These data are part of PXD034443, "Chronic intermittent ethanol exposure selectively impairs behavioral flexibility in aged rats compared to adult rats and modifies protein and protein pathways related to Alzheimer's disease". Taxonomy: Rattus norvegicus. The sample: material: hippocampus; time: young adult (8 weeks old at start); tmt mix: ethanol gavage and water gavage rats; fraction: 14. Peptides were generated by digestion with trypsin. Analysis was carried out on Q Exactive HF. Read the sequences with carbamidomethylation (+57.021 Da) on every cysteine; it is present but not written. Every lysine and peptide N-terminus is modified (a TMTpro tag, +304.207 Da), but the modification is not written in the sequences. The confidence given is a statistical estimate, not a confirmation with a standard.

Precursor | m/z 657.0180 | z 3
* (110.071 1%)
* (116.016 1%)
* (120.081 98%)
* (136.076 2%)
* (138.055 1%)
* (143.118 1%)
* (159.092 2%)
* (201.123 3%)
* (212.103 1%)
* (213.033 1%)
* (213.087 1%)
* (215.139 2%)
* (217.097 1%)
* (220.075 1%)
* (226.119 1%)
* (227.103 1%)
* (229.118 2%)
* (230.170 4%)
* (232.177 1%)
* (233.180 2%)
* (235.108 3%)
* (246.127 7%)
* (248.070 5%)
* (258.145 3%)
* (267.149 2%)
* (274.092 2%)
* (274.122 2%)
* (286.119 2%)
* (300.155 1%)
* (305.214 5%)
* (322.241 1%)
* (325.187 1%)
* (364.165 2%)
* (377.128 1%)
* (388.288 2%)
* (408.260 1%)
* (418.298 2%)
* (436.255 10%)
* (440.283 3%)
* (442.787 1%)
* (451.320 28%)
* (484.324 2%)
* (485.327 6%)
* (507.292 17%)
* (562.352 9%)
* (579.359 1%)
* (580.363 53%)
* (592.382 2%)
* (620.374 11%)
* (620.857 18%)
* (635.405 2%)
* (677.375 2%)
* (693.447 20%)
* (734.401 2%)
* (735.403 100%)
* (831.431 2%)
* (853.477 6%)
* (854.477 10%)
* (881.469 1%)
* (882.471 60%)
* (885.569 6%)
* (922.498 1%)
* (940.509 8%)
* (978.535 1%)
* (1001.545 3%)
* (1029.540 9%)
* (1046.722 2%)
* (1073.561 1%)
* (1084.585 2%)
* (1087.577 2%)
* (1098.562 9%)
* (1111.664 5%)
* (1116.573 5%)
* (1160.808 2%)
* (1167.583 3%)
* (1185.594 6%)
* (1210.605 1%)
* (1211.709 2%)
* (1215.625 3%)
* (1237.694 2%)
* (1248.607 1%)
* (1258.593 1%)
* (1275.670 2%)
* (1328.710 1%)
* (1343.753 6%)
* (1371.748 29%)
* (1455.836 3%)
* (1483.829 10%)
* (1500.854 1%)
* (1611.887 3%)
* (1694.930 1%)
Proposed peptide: MAIDFFSCIEK, 99%
Mods: only the fixed ones
Calculated monoisotopic mass: 1968.0346 Da
Mass error: -1.2 ppm
Observed mass: 1968.032 Da
Residues the ladder does not order: none
Labelled peaks: 451.320 (y1), 580.363 (y2), 693.447 (y3), 853.477 (y4), 940.509 (y5), 1087.577 (y6), 436.255 (b1), 507.292 (b2), 620.374 (b3), 735.403 (b4), 882.471 (b5), 1029.540 (b6), 1116.573 (b7), 562.352 (y2-H2O), 922.498 (y5-H2O), 1098.562 (b7-H2O), 1258.593 (b8-H2O), 408.260 (a1), 592.382 (a3), 854.477 (a5), 1001.545 (a6), 201.123 (internal ID-CO), 217.097 (internal FS-H2O), 220.075 (internal SC-CO), 229.118 (internal ID), 235.108 (internal FS), 246.127 (internal CI-CO), 248.070 (internal SC), 274.122 (internal CI), 300.155 (internal AID), 120.081 (imm F), 305.214 (tag ion)